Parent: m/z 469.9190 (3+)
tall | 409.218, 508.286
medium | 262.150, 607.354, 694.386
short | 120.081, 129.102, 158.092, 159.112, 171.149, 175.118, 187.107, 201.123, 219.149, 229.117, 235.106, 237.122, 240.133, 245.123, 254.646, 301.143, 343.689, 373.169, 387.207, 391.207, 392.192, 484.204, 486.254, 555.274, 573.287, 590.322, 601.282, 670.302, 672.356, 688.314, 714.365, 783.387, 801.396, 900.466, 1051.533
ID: VQ[+0.9840]KEDISVVFSR
Chance of being right: 99%
Chemical formula: C62H102N16O21
Error: -3.8 ppm
Matched intensity: 89%
Protein: Transcription factor RelB (RELB, Q01201)
Location: 328-339
Species: Homo sapiens
Fragment ions:
| m/z | ion |
|---|---|
| 120.081 | imm(F) |
| 158.092 | y_1-NH3 |
| 159.112 | int(SV-CO) |
| 175.118 | y_1 |
| 187.107 | int(SV) |
| 201.123 | a_2 |
| 229.117 | b_2 |
| 235.106 | int(FS) |
| 245.123 | y_2-NH3 |
| 254.646 | y_4^2 |
| 262.150 | y_2 |
| 301.143 | b_5^2 |
| 373.169 | int(KED) |
| 391.207 | y_3-H2O |
| 392.192 | y_3-NH3 |
| 409.218 | y_3 |
| 486.254 | b_4 |
| 508.286 | y_4 |
| 573.287 | a_5 |
| 590.322 | y_10^2 |
| 601.282 | b_5 |
| 607.354 | y_5 |
| 694.386 | y_6 |
| 714.365 | b_6 |
| 783.387 | b_7-H2O |
| 801.396 | b_7 |
| 900.466 | b_8 |
| 1051.533 | y_9 |

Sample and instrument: Sample origin: Homo sapiens. Proteolysis was carried out with trypsin. The fragmentation method was HCD.